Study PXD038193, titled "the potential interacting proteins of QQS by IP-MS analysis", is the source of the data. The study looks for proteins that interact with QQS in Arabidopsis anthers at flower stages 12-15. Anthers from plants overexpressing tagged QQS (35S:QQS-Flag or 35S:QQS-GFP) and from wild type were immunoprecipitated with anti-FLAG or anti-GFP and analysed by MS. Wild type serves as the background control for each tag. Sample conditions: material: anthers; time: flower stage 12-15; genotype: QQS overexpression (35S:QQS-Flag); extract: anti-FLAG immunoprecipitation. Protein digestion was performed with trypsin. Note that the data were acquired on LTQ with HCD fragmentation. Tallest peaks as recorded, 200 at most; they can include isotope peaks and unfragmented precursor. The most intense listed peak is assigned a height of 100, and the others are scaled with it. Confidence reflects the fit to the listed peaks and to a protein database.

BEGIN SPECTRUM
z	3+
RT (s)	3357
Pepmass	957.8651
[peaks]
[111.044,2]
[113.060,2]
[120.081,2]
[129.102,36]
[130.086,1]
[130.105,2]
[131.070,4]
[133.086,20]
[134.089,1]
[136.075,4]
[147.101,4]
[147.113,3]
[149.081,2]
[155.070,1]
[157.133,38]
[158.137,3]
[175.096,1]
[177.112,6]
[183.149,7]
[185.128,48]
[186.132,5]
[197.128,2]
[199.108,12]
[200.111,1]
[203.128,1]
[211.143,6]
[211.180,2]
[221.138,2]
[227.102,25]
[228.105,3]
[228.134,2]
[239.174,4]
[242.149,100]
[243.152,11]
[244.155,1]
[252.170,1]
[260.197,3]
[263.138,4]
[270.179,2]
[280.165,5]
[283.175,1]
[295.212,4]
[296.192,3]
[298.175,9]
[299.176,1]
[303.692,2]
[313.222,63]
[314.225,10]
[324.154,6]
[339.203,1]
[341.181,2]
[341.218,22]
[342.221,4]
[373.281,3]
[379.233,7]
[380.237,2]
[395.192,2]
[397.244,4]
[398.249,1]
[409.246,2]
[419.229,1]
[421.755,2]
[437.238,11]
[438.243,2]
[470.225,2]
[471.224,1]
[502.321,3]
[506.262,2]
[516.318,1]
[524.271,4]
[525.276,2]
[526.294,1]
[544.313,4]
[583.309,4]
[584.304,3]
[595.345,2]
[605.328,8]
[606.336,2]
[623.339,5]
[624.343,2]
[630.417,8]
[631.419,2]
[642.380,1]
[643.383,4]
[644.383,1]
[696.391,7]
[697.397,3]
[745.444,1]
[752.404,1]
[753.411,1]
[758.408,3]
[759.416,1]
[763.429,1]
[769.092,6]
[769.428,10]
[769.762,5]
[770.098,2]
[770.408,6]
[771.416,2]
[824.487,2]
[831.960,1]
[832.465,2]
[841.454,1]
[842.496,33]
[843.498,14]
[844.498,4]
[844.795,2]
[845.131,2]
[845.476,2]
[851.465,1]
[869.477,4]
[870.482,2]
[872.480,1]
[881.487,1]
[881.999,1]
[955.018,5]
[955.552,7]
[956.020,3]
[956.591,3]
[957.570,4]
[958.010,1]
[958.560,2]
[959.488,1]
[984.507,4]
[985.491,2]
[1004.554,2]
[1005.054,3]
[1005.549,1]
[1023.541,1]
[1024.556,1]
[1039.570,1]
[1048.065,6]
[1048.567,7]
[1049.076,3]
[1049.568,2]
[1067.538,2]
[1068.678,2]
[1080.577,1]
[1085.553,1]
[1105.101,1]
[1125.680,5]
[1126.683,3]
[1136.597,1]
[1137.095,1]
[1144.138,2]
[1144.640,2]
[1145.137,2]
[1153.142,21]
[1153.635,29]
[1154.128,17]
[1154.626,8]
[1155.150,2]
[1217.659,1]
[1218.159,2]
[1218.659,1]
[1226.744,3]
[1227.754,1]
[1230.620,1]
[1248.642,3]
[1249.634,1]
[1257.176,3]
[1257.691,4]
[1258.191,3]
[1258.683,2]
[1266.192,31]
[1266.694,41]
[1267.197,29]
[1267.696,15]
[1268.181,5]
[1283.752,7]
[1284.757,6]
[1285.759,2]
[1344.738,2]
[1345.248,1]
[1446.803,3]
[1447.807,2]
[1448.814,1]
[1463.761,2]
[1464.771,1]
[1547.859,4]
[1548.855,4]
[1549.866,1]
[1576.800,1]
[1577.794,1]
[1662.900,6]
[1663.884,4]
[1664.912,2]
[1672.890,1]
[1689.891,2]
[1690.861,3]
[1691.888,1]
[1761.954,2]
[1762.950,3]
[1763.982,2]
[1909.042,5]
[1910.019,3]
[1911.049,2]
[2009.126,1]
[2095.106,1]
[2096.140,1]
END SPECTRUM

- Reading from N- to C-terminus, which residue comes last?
  Lysine, K.

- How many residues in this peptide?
  27 residues in total.

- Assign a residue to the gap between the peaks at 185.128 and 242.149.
  Delta = 57.021; match: glycine (G) (residue mass 57.021).

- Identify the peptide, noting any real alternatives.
  AIGVPEPLSVFVDTYGTGLIPDKEILK, probability 0.99

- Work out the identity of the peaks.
  120.081 [imm F], 129.102 [y1-18], 130.086 [y1-17], 130.105 [y1-18 isotope], 136.075 [imm Y], 147.113 [y1], 157.133 [a2], 158.137 [a2 isotope], 183.149 [internal PL-28], 185.128 [b2], 186.132 [b2 isotope], 197.128 [internal VP], 199.108 [internal PE-28], 200.111 [internal PE-28 isotope], 211.143 [internal PL], 227.102 [internal PE], 228.105 [internal PE isotope], 242.149 [b3], 243.152 [b3 isotope], 244.155 [b3 2nd isotope], 260.197 [y2], 270.179 [internal IGV], 280.165 [internal PLS-18], 298.175 [internal PLS], 299.176 [internal PLS isotope], 313.222 [a4], 314.225 [a4 isotope], 324.154 [internal PEP], 341.181 [internal PDK], 341.218 [b4], 342.221 [b4 isotope], 373.281 [y3], 397.244 [internal PLSV], 398.249 [internal PLSV isotope], 421.755 [y7^2+], 437.238 [internal PEPL], 438.243 [internal PEPL isotope], 470.225 [internal PDKE], 471.224 [internal PDKE isotope], 502.321 [y4], 524.271 [internal PEPLS], 525.276 [internal PEPLS isotope], 544.313 [internal PLSVF], 583.309 [internal PDKEI], 623.339 [internal PEPLSV], 624.343 [internal PEPLSV isotope], 630.417 [y5], 631.419 [y5 isotope], 642.380 [y12^2+], 643.383 [internal PLSVFV], 644.383 [internal PLSVFV isotope], 696.391 [internal PDKEIL], 697.397 [internal PDKEIL isotope], 745.444 [y6], 824.487 [y7-18], 831.960 [y15^2+], 832.465 [y15^2+ isotope], 842.496 [y7], 843.498 [y7 isotope], 844.498 [y7 2nd isotope], 872.480 [y16-18^2+], 881.487 [y16^2+], 955.018 [y17^2+], 1004.554 [y18^2+], 1005.054 [y18^2+ isotope], 1005.549 [y18^2+ 2nd isotope], 1039.570 [y19-17^2+], 1048.065 [y19^2+], 1048.567 [y19^2+ isotope], 1049.076 [y19^2+ 2nd isotope], 1068.678 [y9], 1125.680 [y10], 1126.683 [y10 isotope], 1144.138 [y21-18^2+], 1144.640 [y21-18^2+ isotope], 1145.137 [y21-18^2+ 2nd isotope], 1153.142 [y21^2+], 1153.635 [y21^2+ isotope], 1154.128 [y21^2+ 2nd isotope], 1154.626 [y21^2+ 3rd isotope], 1217.659 [y22^2+], 1218.159 [y22^2+ isotope], 1218.659 [y22^2+ 2nd isotope], 1226.744 [y11], 1227.754 [y11 isotope], 1257.176 [y23-18^2+], 1266.192 [y23^2+], 1266.694 [y23^2+ isotope], 1267.197 [y23^2+ 2nd isotope], 1267.696 [y23^2+ 3rd isotope], 1283.752 [y12], 1284.757 [y12 isotope], 1285.759 [y12 2nd isotope], 1446.803 [y13], 1447.807 [y13 isotope], 1448.814 [y13 2nd isotope], 1547.859 [y14], 1548.855 [y14 isotope], 1549.866 [y14 2nd isotope], 1662.900 [y15], 1761.954 [y16], 1762.950 [y16 isotope], 1909.042 [y17], 2095.106 [y19]

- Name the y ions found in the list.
  y1, y2, y3, y4, y5, y6, y7, y9, y10, y11, y12, y13, y14, y15, y16, y17, y18, y19, y21, y22 and y23.

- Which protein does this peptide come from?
  S-adenosylmethionine synthase 2 (SAM2, P17562), residues 309 to 335 (other genes whose proteins hold it: 2).

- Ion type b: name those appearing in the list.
  b2, b3 and b4.